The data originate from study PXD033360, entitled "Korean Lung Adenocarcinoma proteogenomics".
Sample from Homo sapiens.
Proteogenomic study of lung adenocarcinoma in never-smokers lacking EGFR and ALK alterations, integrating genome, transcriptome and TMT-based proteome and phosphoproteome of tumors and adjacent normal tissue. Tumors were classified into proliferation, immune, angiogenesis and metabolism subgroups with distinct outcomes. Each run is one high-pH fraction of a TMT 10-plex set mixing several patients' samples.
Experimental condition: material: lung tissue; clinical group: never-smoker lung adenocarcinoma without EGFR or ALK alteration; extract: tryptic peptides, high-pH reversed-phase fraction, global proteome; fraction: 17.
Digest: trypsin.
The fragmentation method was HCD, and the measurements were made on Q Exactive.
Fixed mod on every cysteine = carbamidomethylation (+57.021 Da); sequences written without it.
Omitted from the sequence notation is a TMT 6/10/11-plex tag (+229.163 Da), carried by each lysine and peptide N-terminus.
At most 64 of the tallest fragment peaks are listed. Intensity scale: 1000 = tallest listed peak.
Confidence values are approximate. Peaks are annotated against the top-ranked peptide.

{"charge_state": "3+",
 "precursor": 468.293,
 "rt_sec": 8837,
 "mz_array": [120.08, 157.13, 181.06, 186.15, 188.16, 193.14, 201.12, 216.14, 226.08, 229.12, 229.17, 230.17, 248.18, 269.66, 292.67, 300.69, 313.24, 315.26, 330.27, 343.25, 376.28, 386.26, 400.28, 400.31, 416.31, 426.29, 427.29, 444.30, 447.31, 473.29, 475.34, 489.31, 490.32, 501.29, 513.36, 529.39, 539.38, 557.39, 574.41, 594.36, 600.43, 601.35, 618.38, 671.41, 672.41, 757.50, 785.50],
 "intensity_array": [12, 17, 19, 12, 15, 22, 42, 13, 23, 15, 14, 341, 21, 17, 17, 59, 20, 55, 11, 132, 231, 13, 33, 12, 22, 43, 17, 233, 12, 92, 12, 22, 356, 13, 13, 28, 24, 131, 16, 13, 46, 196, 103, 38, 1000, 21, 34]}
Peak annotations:
y1 +K 376.28
y2 +N 490.32
y3 +Q 618.38
b1 +L 343.25
b2 +T 444.30
b3 +L 557.39
b4 +D 672.41
b5 +I 785.50
y2-NH3 473.29
y3-NH3 601.35
b2-H2O 426.29
b3-H2O 539.38
a1 315.26
a2 416.31
a3 529.39
a5 757.50
int. LD-CO 201.12
int. LD 229.12
tag ion 230.17
ID: LTLDIQNK
Confidence in the match: 99%
Close rivals: none
Modifications: only the fixed ones; Theoretical neutral mass: 1401.8597 Da; Matched intensity: 85%; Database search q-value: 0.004; Observed mass: 1401.857 Da; Residues whose order the peaks leave open: none